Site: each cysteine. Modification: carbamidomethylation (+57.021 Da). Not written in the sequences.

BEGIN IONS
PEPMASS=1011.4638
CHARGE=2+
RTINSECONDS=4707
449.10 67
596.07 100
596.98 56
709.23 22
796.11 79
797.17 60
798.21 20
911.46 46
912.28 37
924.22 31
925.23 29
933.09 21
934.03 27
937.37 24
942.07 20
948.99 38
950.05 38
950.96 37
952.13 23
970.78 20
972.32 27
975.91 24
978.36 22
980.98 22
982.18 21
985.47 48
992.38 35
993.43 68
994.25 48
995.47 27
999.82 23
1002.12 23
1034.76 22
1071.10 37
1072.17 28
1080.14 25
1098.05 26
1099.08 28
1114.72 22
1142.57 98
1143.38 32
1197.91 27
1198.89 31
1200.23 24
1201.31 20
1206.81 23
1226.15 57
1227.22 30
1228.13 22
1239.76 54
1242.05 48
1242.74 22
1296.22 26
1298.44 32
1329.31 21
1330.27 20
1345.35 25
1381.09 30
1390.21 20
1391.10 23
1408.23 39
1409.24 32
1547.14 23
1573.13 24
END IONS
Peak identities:
449.10 → y4
596.07 → y5 +F
709.23 → y6 +I
796.11 → y7 +S
924.22 → y8 +Q
1071.10 → y9 +F
1200.23 → y10 +E
1329.31 → y11 +E
911.46 → y15++
1098.05 → b9
1226.15 → b10 +Q
933.09 → b8-H2O
1080.14 → b9-H2O
1296.22 → b11-NH3
1002.12 → precursor-H2O++
1072.17 → y9 iso1
1201.31 → y10 iso1
1227.22 → b10 iso1
1330.27 → y11 iso1
Candidate peptides:
* EAYLSEEEFQSIFGMNK - 0.99
Chemical formula: C90H132N20O31S | Mass error: +2.1 ppm | Matched intensity: 32% | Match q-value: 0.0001

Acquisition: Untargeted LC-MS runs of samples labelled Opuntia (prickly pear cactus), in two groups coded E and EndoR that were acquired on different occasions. Enzymatic digestion was performed using trypsin. The fragments were produced by CID. Fragments were measured at unit resolution, so match them within 0.5 m/z.